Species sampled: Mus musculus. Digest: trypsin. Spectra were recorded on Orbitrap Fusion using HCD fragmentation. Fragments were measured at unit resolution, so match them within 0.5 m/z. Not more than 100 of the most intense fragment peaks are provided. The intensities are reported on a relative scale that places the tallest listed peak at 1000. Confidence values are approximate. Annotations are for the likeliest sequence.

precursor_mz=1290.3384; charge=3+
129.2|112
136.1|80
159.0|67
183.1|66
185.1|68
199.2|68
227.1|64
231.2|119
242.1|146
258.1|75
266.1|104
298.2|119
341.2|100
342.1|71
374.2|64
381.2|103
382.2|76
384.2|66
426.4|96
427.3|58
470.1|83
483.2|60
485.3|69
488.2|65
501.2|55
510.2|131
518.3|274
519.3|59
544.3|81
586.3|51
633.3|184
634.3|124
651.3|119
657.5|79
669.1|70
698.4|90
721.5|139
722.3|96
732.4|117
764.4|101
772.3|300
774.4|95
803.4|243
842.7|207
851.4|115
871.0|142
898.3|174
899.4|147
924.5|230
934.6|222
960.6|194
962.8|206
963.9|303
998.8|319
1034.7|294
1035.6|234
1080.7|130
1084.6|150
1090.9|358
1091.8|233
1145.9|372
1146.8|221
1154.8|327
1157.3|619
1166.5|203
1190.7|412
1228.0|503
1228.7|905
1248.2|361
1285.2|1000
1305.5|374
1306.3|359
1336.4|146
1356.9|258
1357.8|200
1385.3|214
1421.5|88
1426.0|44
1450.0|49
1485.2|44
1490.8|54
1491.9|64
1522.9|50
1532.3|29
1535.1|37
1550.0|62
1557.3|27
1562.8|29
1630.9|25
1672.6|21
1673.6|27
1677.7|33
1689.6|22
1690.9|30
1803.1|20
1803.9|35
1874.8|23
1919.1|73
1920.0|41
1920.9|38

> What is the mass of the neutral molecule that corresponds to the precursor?
3867.993 Da, found by subtracting 1.00728 from the m/z and multiplying the difference by 3.

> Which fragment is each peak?
381.2 y3, 518.3 y4, 633.3 y5, 732.4 y6, 803.4 y7, 1490.8 y13, 1803.1 y16, 1336.4 y24 2+, 1450.0 y26 2+, 1485.2 y27 2+, 266.1 b2, 510.2 b4, 657.5 b5, 772.3 b6, 1084.6 b9, 842.7 b14 2+, 998.8 b17 2+, 1090.9 b19 2+, 1154.8 b20 2+, 1356.9 b24 2+, 129.2 y1-H2O, 501.2 y4-NH3, 1145.9 b20-H2O 2+, 136.1 Y immonium, 519.3 y4 M+1

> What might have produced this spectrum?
{"KHEDFDKAINVQEEKIAALQAFADQLIAVDHYAK": "99%"}

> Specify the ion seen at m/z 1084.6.
The ion at m/z 1084.6 is b9, corresponding to the first 9 residues (KHEDFDKAI), charge 1+.

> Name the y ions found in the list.
y3, y4, y5, y6, y7, y13, y16, y24, y26 and y27.